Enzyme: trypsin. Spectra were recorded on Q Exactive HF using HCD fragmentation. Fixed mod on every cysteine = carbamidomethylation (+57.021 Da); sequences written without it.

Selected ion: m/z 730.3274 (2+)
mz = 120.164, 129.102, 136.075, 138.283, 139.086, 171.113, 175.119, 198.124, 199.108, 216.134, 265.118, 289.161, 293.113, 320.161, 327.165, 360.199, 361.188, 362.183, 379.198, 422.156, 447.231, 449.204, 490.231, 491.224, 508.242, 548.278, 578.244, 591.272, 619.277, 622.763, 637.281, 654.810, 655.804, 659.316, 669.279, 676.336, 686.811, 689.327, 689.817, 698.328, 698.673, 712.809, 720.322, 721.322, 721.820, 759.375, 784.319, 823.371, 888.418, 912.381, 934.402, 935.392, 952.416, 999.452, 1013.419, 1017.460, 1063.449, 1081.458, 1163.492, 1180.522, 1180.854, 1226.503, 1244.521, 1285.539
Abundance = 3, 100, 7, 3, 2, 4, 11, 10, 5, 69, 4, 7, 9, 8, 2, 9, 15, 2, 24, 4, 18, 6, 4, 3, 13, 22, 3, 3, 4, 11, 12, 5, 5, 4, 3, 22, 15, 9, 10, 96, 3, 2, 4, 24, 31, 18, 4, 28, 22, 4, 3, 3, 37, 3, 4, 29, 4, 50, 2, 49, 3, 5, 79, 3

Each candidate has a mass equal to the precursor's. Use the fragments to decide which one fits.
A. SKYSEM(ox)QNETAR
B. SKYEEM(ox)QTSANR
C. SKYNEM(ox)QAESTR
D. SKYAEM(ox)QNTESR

SKYEEM(ox)QTSANR (B). b and y ions matched in the spectrum: 8 for A, 20 for B, 8 for C and 8 for D.

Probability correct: 0.99
Assignments:
  136.075 Imm-Y
  175.119 y(1)
  198.124 b(2)-H2O
  199.108 b(2)-NH3
  216.134 b(2)
  265.118 int YE-CO
  289.161 y(2)
  293.113 int YE
  360.199 y(3)
  361.188 b(3)-H2O
  379.198 b(3)
  422.156 int YEE
  447.231 y(4)
  490.231 b(4)-H2O
  508.242 b(4)
  548.278 y(5)
  619.277 b(5)-H2O
  622.763 y(10)^2
  637.281 b(5)
  654.810 y(11)-CH4SO^2
  659.316 y(6)-NH3
  676.336 y(6)
  686.811 y(11)^2
  698.328 p-CH4SO^2
  720.322 b(6)-CH4SO
  721.322 p-H2O^2
  721.820 p-NH3^2
  759.375 y(7)-CH4SO
  784.319 b(6)
  823.371 y(7)
  888.418 y(8)-CH4SO
  912.381 b(7)
  934.402 y(8)-H2O
  935.392 y(8)-NH3
  952.416 y(8)
  1013.419 b(8)
  1017.460 y(9)-CH4SO
  1063.449 y(9)-H2O
  1081.458 y(9)
  1180.522 y(10)-CH4SO
  1226.503 y(10)-H2O
  1244.521 y(10)
  1285.539 b(11)